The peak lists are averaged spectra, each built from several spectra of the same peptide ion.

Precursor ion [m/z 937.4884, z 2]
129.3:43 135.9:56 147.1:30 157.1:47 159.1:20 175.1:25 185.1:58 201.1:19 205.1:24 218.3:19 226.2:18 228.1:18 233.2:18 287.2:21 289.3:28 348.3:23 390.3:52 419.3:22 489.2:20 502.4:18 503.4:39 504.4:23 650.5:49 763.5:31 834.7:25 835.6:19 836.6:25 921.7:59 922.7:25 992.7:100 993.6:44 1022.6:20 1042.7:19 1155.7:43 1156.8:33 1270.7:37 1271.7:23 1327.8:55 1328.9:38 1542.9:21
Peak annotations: 147.1 y1 +K | 218.3 y2 +A | 289.3 y3 +A | 390.3 y4 +T | 503.4 y5 +L | 650.5 y6 +F | 763.5 y7 +L | 834.7 y8 +A | 921.7 y9 +S | 992.7 y10 +A | 1155.7 y11 +Y | 1270.7 y12 +N[+0.9840] | 1327.8 y13 +G | 1542.9 y16 +GGT | 185.1 b2 +AL | 201.1 y2-NH3 | 836.6 y17-H2O^2 | 1022.6 b11-H2O | 157.1 a2 | 135.9 imm Y | 922.7 y9 M+1 | 993.6 y10 M+1 | 1156.8 y11 M+1 | 1271.7 y12 M+1 | 1328.9 y13 M+1
ID: ALFGGTGN[+0.9840]YASALFLTAAK (99%)
Mods: deamidation on N8 | Elemental formula: C87H132N20O26 | Theoretical neutral mass: 1872.9622 Da | Intensity explained: 75% | Order not fixed by the main ion series: A1-L2, G4-T6

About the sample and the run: Biological source: Zea mays. The fragmentation method was HCD. MS2 resolution: low (0.5 m/z tolerance).